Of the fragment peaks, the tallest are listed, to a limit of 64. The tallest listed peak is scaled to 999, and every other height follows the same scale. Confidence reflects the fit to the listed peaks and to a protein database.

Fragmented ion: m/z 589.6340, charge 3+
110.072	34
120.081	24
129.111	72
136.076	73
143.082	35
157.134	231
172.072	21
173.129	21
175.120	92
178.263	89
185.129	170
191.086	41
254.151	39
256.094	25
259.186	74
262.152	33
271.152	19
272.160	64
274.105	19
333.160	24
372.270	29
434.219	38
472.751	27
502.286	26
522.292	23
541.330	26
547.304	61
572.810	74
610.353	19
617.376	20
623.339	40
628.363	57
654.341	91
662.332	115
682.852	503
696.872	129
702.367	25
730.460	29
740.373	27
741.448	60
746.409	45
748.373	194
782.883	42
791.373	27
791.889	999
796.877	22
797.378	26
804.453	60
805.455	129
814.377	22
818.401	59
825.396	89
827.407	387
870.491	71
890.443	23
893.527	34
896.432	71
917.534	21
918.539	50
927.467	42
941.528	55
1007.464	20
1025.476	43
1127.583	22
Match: LASMGYTVLEAENGRR (secure, 99%)
Molecular formula: C74H123N23O25S
Calculated monoisotopic mass: 1765.8781 Da
Intensity explained: 62%
Organism: Rhizobium etli
Observed mass: 1765.880 Da
Residues whose order the peaks leave open: T7-V8, L9-E10, A11-E12, N13-R15
Peak identities: 136.076 -> Imm-Y | 157.134 -> a2 | 172.072 -> int NG | 175.120 -> y1 | 185.129 -> b2 | 254.151 -> b3-H2O | 272.160 -> b3 | 472.751 -> y8^2 | 502.286 -> y4 | 572.810 -> y10^2 | 654.341 -> y11^2 | 682.852 -> y12^2 | 702.367 -> y6 | 748.373 -> y13^2 | 782.883 -> y14-H2O^2 | 791.889 -> y14^2 | 814.377 -> y7-NH3 | 818.401 -> y15-H2O^2 | 827.407 -> y15^2 | 927.467 -> y8-NH3 | 1127.583 -> y10-NH3

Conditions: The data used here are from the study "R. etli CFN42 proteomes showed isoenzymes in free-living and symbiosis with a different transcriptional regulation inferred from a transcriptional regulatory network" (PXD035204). This sample is of Rhizobium etli CFN 42 origin. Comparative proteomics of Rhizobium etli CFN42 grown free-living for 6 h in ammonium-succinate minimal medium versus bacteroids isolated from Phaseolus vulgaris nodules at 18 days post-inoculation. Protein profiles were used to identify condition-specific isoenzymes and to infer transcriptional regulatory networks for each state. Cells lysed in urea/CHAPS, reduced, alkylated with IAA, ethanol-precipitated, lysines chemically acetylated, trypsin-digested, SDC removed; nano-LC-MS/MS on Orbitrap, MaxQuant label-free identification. Experimental condition: strain: CFN42; material: bacteroids from root nodules; setting: symbiosis with Phaseolus vulgaris; time: 18 days post-inoculation. Digestion was done with trypsin. MS/MS on LTQ, fragmentation by HCD.